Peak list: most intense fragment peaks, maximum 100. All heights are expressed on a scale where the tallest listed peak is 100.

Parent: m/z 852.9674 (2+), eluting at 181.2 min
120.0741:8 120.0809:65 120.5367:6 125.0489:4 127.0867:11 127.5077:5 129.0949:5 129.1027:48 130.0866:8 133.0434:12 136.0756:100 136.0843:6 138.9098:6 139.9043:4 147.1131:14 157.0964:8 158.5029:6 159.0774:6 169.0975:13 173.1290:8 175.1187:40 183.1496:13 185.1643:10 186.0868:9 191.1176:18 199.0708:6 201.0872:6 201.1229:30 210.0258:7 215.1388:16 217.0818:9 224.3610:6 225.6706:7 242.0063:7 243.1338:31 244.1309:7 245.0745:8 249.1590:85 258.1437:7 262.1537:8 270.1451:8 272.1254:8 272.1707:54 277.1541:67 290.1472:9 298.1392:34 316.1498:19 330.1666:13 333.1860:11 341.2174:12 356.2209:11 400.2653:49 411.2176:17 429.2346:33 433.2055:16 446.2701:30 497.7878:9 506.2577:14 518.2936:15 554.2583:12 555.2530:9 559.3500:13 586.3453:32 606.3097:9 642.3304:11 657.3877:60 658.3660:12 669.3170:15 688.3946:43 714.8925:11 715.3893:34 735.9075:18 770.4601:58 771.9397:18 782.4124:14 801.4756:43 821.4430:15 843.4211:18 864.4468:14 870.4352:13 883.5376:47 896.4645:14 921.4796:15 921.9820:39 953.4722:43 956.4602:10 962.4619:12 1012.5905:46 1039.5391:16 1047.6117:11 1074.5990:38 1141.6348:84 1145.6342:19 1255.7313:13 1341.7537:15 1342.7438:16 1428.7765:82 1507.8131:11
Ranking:
  YLSSLEELLAWKPR - confident, 99%
Chemical formula: C80H125N19O22
Calculated mass: 1703.9247 Da
Share of listed intensity explained: 45%
Order not shown by the fragments: Y1-L2, S4-L5
Fragment assignments:
136.08 → immonium Y
249.16 → a2
1141.63 → y9
1428.78 → y12
277.15 → b2
657.39 → y5
770.46 → y6
272.17 → y2
400.27 → y3
883.54 → y7
1012.59 → y8
175.12 → y1
586.35 → y4
243.13 → internal LE
201.12 → internal LS
433.21 → b4-H2O
215.14 → internal LE-CO
1341.75 → y11
330.17 → internal SLE
714.89 → y12²⁺
497.79 → y8-H2O²⁺
173.13 → internal LS-CO

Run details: Species: Homo sapiens. The sample: strain: LoVo. Fragmentation mode: HCD.